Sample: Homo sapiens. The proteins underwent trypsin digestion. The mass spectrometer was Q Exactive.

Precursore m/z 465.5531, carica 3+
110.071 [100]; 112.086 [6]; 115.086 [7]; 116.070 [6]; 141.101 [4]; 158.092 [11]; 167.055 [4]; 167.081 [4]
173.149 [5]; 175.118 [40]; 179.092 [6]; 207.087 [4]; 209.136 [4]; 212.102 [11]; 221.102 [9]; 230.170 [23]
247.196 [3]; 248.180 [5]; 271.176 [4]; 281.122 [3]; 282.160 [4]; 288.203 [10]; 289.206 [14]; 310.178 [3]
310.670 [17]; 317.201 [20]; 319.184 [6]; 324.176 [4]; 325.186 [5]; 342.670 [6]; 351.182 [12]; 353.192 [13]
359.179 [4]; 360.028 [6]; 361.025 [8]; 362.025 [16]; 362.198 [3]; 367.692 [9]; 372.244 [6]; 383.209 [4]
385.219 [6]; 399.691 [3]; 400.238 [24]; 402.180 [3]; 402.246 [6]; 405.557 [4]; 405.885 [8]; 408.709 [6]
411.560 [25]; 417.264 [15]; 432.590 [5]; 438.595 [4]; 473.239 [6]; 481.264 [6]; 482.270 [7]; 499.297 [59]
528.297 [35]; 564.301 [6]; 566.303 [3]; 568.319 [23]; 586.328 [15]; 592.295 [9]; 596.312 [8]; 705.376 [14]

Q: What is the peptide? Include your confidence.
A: (+229.16)-SM(+15.99)QHS(+79.97)PNLR
Estimated probability: 99%

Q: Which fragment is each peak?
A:
175.118	y(1)
288.203	y(2)
402.246	y(3)
499.297	y(4)
402.180	y(6)++
317.201	b(1)
592.295	b(3)
158.092	y(1)-NH3
271.176	y(2)-NH3
385.219	y(3)-NH3
482.270	y(4)-NH3
568.319	y(5)-H3PO4
705.376	y(6)-H3PO4
353.192	y(6)-H3PO4++
400.238	b(2)-CH4SO
528.297	b(3)-CH4SO
399.691	b(5)-H3PO4++
289.206	a(1)
564.301	a(3)
212.102	int(PN)
325.186	int(PNL)
110.071	immonium H
112.086	immonium R-NH3
230.170	intact tag

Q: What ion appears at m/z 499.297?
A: m/z 499.297, ion y(4), the last 4 residues (PNLR), charge 1+.

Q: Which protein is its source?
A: Nebulette (NEBL, O76041), residues 949 to 957.

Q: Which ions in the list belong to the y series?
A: y1, y2, y3, y4 and y6.